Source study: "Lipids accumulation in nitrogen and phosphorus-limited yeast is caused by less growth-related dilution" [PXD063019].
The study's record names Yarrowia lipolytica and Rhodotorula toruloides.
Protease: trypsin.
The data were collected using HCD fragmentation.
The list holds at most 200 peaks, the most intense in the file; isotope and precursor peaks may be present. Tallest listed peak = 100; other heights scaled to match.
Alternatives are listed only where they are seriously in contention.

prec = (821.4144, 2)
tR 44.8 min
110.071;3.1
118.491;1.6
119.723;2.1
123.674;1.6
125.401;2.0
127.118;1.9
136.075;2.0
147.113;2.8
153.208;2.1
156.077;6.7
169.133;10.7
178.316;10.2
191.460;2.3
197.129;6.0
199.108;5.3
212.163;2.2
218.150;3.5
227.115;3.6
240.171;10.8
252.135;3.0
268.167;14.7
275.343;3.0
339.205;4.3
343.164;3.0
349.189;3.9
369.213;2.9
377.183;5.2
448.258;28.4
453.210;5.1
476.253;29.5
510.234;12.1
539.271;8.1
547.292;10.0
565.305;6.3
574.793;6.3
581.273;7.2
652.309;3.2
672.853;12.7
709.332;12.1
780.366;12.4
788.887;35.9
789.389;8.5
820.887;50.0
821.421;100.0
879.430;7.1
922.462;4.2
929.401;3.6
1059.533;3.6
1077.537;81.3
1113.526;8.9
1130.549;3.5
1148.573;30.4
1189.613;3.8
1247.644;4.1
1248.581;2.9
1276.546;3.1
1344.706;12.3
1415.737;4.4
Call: EPAPVAPTVAGAAGPEAH
ID confidence: very strong
Monoisotopic mass: 1640.8158 Da
Precursor mass error: -1.0 ppm
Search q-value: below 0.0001
Cleavage: one end was not made by the enzyme
Fragment matches: [(821.421, "precursor++"), (1077.537, "y12"), (1148.573, "y13"), (476.253, "b5-H2O"), (268.167, "internal APV"), (672.853, "y15++"), (780.366, "y9"), (1344.706, "y15"), (510.234, "y5"), (709.332, "y8"), (169.133, "internal PV-CO"), (547.292, "b6-H2O"), (539.271, "y12++"), (581.273, "y6"), (879.430, "y10"), (156.077, "y1"), (574.793, "y13++"), (565.305, "b6"), (197.129, "internal PV"), (199.108, "a2"), (377.183, "b4-H2O"), (453.210, "y4"), (1415.737, "b16"), (339.205, "internal APVA"), (1247.644, "y14"), (1189.613, "b14"), (1059.533, "y12-H2O"), (227.115, "y2"), (1130.549, "y13-H2O"), (652.309, "y7"), (110.071, "H immonium"), (369.213, "internal VAPT")]